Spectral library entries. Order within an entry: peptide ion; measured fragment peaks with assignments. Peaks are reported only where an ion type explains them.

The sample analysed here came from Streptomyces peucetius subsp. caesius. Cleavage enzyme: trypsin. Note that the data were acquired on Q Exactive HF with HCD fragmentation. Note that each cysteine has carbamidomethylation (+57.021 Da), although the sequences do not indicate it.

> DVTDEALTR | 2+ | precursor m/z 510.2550
72.082 | 20 = imm. V; 74.061 | 8 = imm. T; 84.045 | 6 = imm. E-H2O; 86.097 | 22 = imm. L/I;
88.040 | 4 = a1; 102.055 | 3 = imm. E; 112.087 | 4 = imm. R-NH3; 158.092 | 4 = y1-NH3;
175.119 | 23 = y1; 187.108 | 100 = a2; 189.087 | 5 = internal TD-CO; 199.072 | 2 = internal TD-H2O;
201.124 | 3 = internal VT; 215.103 | 21 = b2; 217.082 | 8 = internal TD; 245.078 | 3 = internal DE;
259.140 | 3 = y2-NH3; 276.167 | 6 = y2; 316.151 | 3 = b3; 346.125 | 2 = internal TDE;
417.162 | 2 = internal TDEA; 460.289 | 16 = y4; 571.320 | 2 = y5-H2O; 589.331 | 24 = y5;
704.359 | 14 = y6; 787.396 | 2 = y7-H2O; 805.405 | 32 = y7
Est. probability: 99%